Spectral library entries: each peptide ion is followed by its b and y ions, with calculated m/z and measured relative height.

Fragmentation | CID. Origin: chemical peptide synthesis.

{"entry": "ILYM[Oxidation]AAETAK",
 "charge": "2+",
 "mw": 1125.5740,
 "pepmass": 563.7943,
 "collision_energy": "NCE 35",
 "data": [[218.15, 21, "y2"], [227.18, 639, "b2"], [260.14, 9, "y5(2+)"], [319.20, 61, "y3"], [369.18, 41, "y7(2+)"], [390.24, 163, "b3"], [448.24, 179, "y4"], [450.71, 937, "y8(2+)"], [507.25, 207, "y9(2+)"], [519.28, 217, "y5"], [537.27, 592, "b4"], [590.31, 240, "y6"], [608.31, 379, "b5"], [679.35, 373, "b6"], [737.35, 420, "y7"], [808.39, 67, "b7"], [900.41, 999, "y8"], [909.44, 35, "b8"], [980.48, 640, "b9"], [1013.50, 71, "y9"]]}

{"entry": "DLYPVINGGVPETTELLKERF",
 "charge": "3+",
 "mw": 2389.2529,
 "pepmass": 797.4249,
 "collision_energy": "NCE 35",
 "data": [[229.12, 4, "b2"], [322.19, 2, "y2"], [346.71, 2, "y5(2+)"], [392.18, 47, "b3"], [403.25, 1, "y6(2+)"], [451.23, 2, "y3"], [489.23, 5, "b4"], [518.30, 1, "y8(2+)"], [568.82, 2, "y9(2+)"], [579.32, 3, "y4"], [588.30, 8, "b5"], [633.34, 6, "y10(2+)"], [681.87, 46, "y11(2+)"], [692.41, 3, "y5"], [701.39, 29, "b6"], [731.40, 8, "y12(2+)"], [759.91, 15, "y13(2+)"], [788.42, 39, "y14(2+)"], [805.49, 1, "y6"], [815.43, 6, "b7"], [845.44, 137, "y15(2+)"], [872.45, 3, "b8"], [901.99, 98, "y16(2+)"], [929.47, 2, "b9"], [934.54, 3, "y7"], [951.52, 33, "y17(2+)"], [970.52, 1, "b18(2+)"], [1000.05, 999, "y18(2+)"], [1028.54, 7, "b10"], [1035.58, 1, "y8"], [1081.58, 54, "y19(2+)"], [1113.09, 2, "b20(2+)"], [1125.59, 1, "b11"], [1136.63, 1, "y9"], [1254.64, 1, "b12"], [1265.67, 1, "y10"], [1355.68, 1, "b13"], [1362.73, 3, "y11"], [1456.73, 1, "b14"], [1689.88, 1, "y15"], [1811.94, 1, "b17"]]}

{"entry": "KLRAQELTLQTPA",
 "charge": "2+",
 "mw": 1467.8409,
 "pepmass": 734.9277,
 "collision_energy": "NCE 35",
 "data": [[242.19, 15, "b2"], [288.16, 115, "y3"], [398.29, 11, "b3"], [416.21, 38, "y4"], [420.26, 14, "b7(2+)"], [469.32, 97, "b4"], [527.32, 20, "b9(2+)"], [529.30, 69, "y5"], [591.35, 289, "b10(2+)"], [597.38, 32, "b5"], [614.34, 21, "y11(2+)"], [630.35, 18, "y6"], [641.88, 983, "b11(2+)"], [670.88, 249, "y12(2+)"], [690.40, 999, "b12(2+)"], [839.51, 86, "b7"], [872.47, 12, "y8"], [940.56, 80, "b8"], [1053.64, 181, "b9"], [1181.70, 145, "b10"], [1227.67, 107, "y11"], [1282.75, 292, "b11"], [1340.75, 58, "y12"]]}

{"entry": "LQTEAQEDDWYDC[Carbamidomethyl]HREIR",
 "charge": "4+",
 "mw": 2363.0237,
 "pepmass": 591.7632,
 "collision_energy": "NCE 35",
 "data": [[175.12, 2, "y1"], [191.79, 2, "y4(3+)"], [209.13, 5, "y3(2+)"], [242.15, 108, "b2"], [287.18, 6, "y4(2+)"], [288.20, 9, "y2"], [290.82, 10, "y6(3+)"], [329.16, 18, "y7(3+)"], [343.20, 19, "b3"], [383.51, 32, "y8(3+)"], [417.25, 8, "y3"], [435.72, 44, "y6(2+)"], [445.54, 112, "y9(3+)"], [472.24, 21, "b4"], [483.88, 68, "y10(3+)"], [493.24, 109, "y7(2+)"], [543.28, 36, "b5"], [565.24, 69, "y12(3+)"], [573.35, 11, "y4"], [574.77, 331, "y8(2+)"], [607.93, 40, "y13(3+)"], [631.60, 121, "y14(3+)"], [667.81, 183, "y9(2+)"], [671.34, 40, "b6"], [674.62, 61, "y15(3+)"], [692.95, 11, "b16(3+)"], [708.30, 999, "y16(3+)"], [710.41, 16, "y5"], [725.32, 183, "y10(2+)"], [730.64, 9, "b17(3+)"], [750.99, 35, "y17(3+)"], [782.83, 242, "y11(2+)"], [800.38, 16, "b7"], [847.35, 166, "y12(2+)"], [870.44, 4, "y6"], [911.38, 48, "y13(2+)"], [915.41, 5, "b8"], [946.90, 160, "y14(2+)"], [974.40, 6, "b15(2+)"], [985.46, 2, "y7"], [1011.42, 3, "y15(2+)"], [1030.43, 27, "b9"], [1061.95, 1, "y16(2+)"], [1216.51, 2, "b10"], [1494.60, 1, "b12"]]}

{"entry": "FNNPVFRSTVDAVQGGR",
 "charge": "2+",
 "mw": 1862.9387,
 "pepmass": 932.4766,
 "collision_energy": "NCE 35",
 "data": [[262.12, 1, "b2"], [289.16, 5, "y3"], [376.16, 11, "b3"], [401.21, 27, "y8(2+)"], [417.22, 22, "y4"], [473.21, 5, "b4"], [495.25, 4, "y10(2+)"], [516.29, 28, "y5"], [532.27, 6, "b9(2+)"], [572.28, 23, "b5"], [573.30, 11, "y11(2+)"], [587.33, 914, "y6"], [639.32, 5, "b11(2+)"], [646.84, 31, "y12(2+)"], [674.84, 6, "b12(2+)"], [696.37, 14, "y13(2+)"], [702.35, 77, "y7"], [719.35, 12, "b6"], [724.37, 13, "b13(2+)"], [744.90, 56, "y14(2+)"], [788.40, 10, "b14(2+)"], [801.42, 91, "y8"], [801.92, 91, "y15(2+)"], [845.42, 13, "b16(2+)"], [858.94, 25, "y16(2+)"], [875.45, 73, "b7"], [902.47, 168, "y9"], [962.48, 13, "b8"], [989.50, 138, "y10"], [1063.53, 22, "b9"], [1145.60, 6, "y11"], [1162.60, 31, "b10"], [1277.63, 999, "b11"], [1292.67, 4, "y12"], [1348.66, 39, "b12"], [1391.74, 2, "y13"], [1447.73, 66, "b13"], [1488.79, 2, "y14"], [1575.79, 34, "b14"], [1632.81, 9, "b15"], [1689.83, 26, "b16"], [1716.88, 8, "y16"]]}

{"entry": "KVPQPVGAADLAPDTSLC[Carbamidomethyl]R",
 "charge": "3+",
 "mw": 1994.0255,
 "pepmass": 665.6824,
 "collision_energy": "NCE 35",
 "data": [[227.14, 1, "b4(2+)"], [228.17, 3, "b2"], [268.14, 1, "y4(2+)"], [275.67, 1, "b5(2+)"], [325.21, 4, "b6(2+)"], [325.22, 4, "b3"], [335.15, 19, "y2"], [389.23, 4, "b8(2+)"], [424.70, 478, "y7(2+)"], [424.75, 478, "b9(2+)"], [448.23, 24, "y3"], [453.28, 24, "b4"], [460.22, 79, "y8(2+)"], [482.27, 20, "b10(2+)"], [516.76, 10, "y9(2+)"], [535.27, 31, "y4"], [538.81, 173, "b11(2+)"], [550.33, 7, "b5"], [574.27, 19, "y10(2+)"], [574.33, 999, "b12(2+)"], [609.79, 5, "y11(2+)"], [622.85, 10, "b13(2+)"], [636.31, 45, "y5"], [645.31, 9, "y12(2+)"], [649.40, 21, "b6"], [680.37, 5, "b14(2+)"], [706.42, 4, "b7"], [723.36, 1, "y14(2+)"], [730.89, 28, "b15(2+)"], [751.34, 27, "y6"], [771.88, 36, "y15(2+)"], [774.41, 24, "b16(2+)"], [777.46, 7, "b8"], [830.95, 30, "b17(2+)"], [835.91, 5, "y16(2+)"], [848.39, 778, "y7"], [848.50, 778, "b9"], [884.44, 41, "y17(2+)"], [910.96, 22, "b18(2+)"], [919.43, 89, "y8"], [933.97, 4, "y18(2+)"], [963.53, 15, "b10"], [1032.51, 6, "y9"], [1076.61, 29, "b11"], [1147.54, 168, "y10"], [1147.65, 168, "b12"], [1218.58, 2, "y11"], [1244.70, 1, "b13"]]}

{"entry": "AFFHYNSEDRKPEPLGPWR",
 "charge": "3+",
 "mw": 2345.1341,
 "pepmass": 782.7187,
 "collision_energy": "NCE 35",
 "data": [[252.12, 3, "b4(2+)"], [258.14, 32, "y4(2+)"], [361.20, 45, "y2"], [363.21, 73, "y6(2+)"], [366.18, 13, "b3"], [434.19, 46, "b7(2+)"], [458.25, 66, "y3"], [476.26, 72, "y8(2+)"], [498.71, 93, "b8(2+)"], [503.24, 153, "b4"], [515.27, 226, "y4"], [540.30, 99, "y9(2+)"], [556.23, 38, "b9(2+)"], [618.35, 999, "y10(2+)"], [628.36, 170, "y5"], [634.28, 326, "b10(2+)"], [666.30, 290, "b5"], [675.87, 603, "y11(2+)"], [698.33, 760, "b11(2+)"], [725.41, 630, "y6"], [740.39, 414, "y12(2+)"], [746.85, 341, "b12(2+)"], [811.37, 415, "b13(2+)"], [854.45, 137, "y7"], [944.95, 116, "b16(2+)"], [951.50, 439, "y8"], [990.99, 350, "y16(2+)"], [993.48, 107, "b17(2+)"], [996.42, 158, "b8"], [1079.60, 132, "y9"], [1086.52, 246, "b18(2+)"], [1111.45, 237, "b9"], [1235.70, 36, "y10"], [1267.55, 16, "b10"], [1350.73, 8, "y11"], [1395.64, 39, "b11"], [1479.77, 5, "y12"]]}

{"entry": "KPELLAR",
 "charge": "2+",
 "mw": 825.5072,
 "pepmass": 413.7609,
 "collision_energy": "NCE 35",
 "data": [[175.12, 33, "y1"], [226.15, 169, "b2"], [234.64, 3, "b4(2+)"], [236.67, 1, "y4(2+)"], [246.16, 36, "y2"], [291.19, 4, "b5(2+)"], [301.19, 11, "y5(2+)"], [349.71, 529, "y6(2+)"], [355.20, 41, "b3"], [359.24, 49, "y3"], [468.28, 23, "b4"], [472.32, 124, "y4"], [581.37, 23, "b5"], [601.37, 370, "y5"], [652.40, 26, "b6"], [698.42, 999, "y6"]]}

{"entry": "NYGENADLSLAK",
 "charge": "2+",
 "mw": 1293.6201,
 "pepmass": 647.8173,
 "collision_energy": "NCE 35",
 "data": [[218.15, 60, "y2"], [278.11, 184, "b2"], [323.69, 1, "y6(2+)"], [331.23, 62, "y3"], [335.14, 47, "b3"], [359.21, 78, "y7(2+)"], [416.23, 7, "y8(2+)"], [418.27, 176, "y4"], [464.18, 106, "b4"], [509.26, 22, "y10(2+)"], [531.35, 95, "y5"], [578.22, 43, "b5"], [590.80, 324, "y11(2+)"], [646.38, 1, "y6"], [717.41, 130, "y7"], [764.28, 51, "b7"], [831.46, 350, "y8"], [877.37, 42, "b8"], [960.50, 114, "y9"], [964.40, 30, "b9"], [1017.52, 999, "y10"], [1077.48, 34, "b10"], [1148.52, 64, "b11"], [1180.58, 7, "y11"]]}

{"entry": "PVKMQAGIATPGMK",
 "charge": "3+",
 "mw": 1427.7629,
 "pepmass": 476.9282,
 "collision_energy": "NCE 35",
 "data": [[139.58, 1, "y2(2+)"], [147.11, 20, "y1"], [163.12, 1, "b3(2+)"], [168.09, 1, "y3(2+)"], [197.13, 77, "b2"], [216.62, 12, "y4(2+)"], [267.14, 18, "y5(2+)"], [278.15, 15, "y2"], [292.66, 16, "b5(2+)"], [302.66, 12, "y6(2+)"], [325.22, 45, "b3"], [328.18, 99, "b6(2+)"], [335.17, 40, "y3"], [356.69, 94, "b7(2+)"], [359.20, 65, "y7(2+)"], [413.24, 364, "b8(2+)"], [423.23, 28, "y9(2+)"], [432.23, 284, "y4"], [448.75, 99, "b9(2+)"], [456.26, 68, "b4"], [487.26, 13, "y10(2+)"], [499.28, 30, "b10(2+)"], [533.28, 344, "y5"], [552.78, 24, "y11(2+)"], [576.32, 34, "b12(2+)"], [584.32, 79, "b5"], [604.31, 999, "y6"], [616.83, 574, "y12(2+)"], [641.84, 30, "b13(2+)"], [655.36, 75, "b6"], [666.36, 361, "y13(2+)"], [712.38, 169, "b7"], [717.40, 169, "y7"], [774.42, 278, "y8"], [825.47, 57, "b8"], [845.45, 64, "y9"], [896.50, 11, "b9"], [973.51, 5, "y10"], [997.55, 11, "b10"], [1104.55, 9, "y11"], [1151.62, 3, "b12"]]}

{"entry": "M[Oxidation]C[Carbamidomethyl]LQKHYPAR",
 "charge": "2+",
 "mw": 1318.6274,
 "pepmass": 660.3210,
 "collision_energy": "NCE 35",
 "data": [[246.16, 25, "y2"], [308.07, 135, "b2"], [339.16, 13, "b5(2+)"], [343.21, 260, "y3"], [386.22, 66, "y6(2+)"], [407.69, 21, "b6(2+)"], [421.16, 130, "b3"], [489.22, 32, "b7(2+)"], [506.27, 310, "y4"], [506.79, 310, "y8(2+)"], [537.75, 16, "b8(2+)"], [549.22, 185, "b4"], [573.27, 78, "b9(2+)"], [586.80, 18, "y9(2+)"], [643.33, 999, "y5"], [677.31, 26, "b5"], [771.43, 244, "y6"], [899.48, 261, "y7"], [977.43, 158, "b7"], [1012.57, 65, "y8"], [1074.49, 14, "b8"], [1145.52, 26, "b9"], [1172.60, 12, "y9"]]}

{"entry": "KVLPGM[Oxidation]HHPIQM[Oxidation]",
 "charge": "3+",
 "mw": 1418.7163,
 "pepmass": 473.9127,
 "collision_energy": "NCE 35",
 "data": [[166.05, 262, "y1"], [171.13, 15, "b3(2+)"], [228.17, 13, "b2"], [248.17, 5, "b5(2+)"], [294.11, 62, "y2"], [321.16, 11, "y5(2+)"], [341.25, 20, "b3"], [389.69, 45, "y6(2+)"], [390.22, 41, "b7(2+)"], [407.20, 34, "y3"], [438.31, 61, "b4"], [458.74, 421, "b8(2+)"], [495.33, 41, "b5"], [504.25, 74, "y4"], [507.27, 63, "b9(2+)"], [540.24, 112, "y9(2+)"], [563.81, 318, "b10(2+)"], [596.78, 103, "y10(2+)"], [627.84, 999, "b11(2+)"], [641.31, 5, "y5"], [642.36, 26, "b6"], [646.32, 237, "y11(2+)"], [778.37, 26, "y6"], [779.42, 14, "b7"], [916.48, 15, "b8"], [925.40, 4, "y7"], [1126.62, 1, "b10"]]}